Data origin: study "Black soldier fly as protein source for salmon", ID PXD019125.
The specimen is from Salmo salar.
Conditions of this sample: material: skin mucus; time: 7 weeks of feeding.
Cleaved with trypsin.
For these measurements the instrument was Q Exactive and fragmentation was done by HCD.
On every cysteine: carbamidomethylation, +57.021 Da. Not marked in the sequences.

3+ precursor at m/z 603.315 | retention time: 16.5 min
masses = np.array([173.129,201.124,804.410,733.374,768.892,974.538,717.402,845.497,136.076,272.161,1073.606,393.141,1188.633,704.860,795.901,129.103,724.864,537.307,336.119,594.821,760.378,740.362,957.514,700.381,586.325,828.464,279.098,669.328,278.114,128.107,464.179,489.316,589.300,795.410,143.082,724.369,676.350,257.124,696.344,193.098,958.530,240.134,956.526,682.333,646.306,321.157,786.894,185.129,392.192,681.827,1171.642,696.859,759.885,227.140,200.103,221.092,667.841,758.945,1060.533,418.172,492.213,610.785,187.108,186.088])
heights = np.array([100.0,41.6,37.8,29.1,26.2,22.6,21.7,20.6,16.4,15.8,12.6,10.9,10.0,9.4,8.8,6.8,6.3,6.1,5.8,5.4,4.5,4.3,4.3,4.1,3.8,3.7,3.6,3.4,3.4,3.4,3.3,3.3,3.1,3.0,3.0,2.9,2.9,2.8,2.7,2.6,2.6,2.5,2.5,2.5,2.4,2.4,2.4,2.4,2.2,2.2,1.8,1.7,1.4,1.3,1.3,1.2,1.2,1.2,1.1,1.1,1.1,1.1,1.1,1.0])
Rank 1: SLAAGGYDVEKNNSRVK
Probability correct: 0.99
Other possibilities: nothing close
Modified residues: none; Theoretical neutral mass: 1806.9224 Da; Matched intensity: 90%; Stretches of unproven order: S1-L2, S14-K17
Ion assignments: y1-H2O (129.103), imm. Y (136.076), AA internal (143.082), a2 (173.129), LA internal (185.129), AGG internal (186.088), GY-CO internal (193.098), AAG internal (200.103), b2 (201.124), GY internal (221.092), AAGG internal (257.124), b3 (272.161), GGY internal (278.114), YD internal (279.098), GYD internal (336.119), GGYD internal (393.141), y4 (489.316), y9^2+ (537.307), y5-NH3 (586.325), y10^2+ (594.821), y11-NH3^2+ (667.841), y11^2+ (676.350), y12-NH3^2+ (696.344), y12^2+ (704.860), y6 (717.402), y13-H2O^2+ (724.369), y13-NH3^2+ (724.864), y13^2+ (733.374), y14-H2O^2+ (759.885), y14-NH3^2+ (760.378), y14^2+ (768.892), y15-H2O^2+ (795.410), y15-NH3^2+ (795.901), y15^2+ (804.410), y7-NH3 (828.464), y7 (845.497), y8-H2O (956.526), y8-NH3 (957.514), y8 (974.538), y9 (1073.606), y10 (1188.633)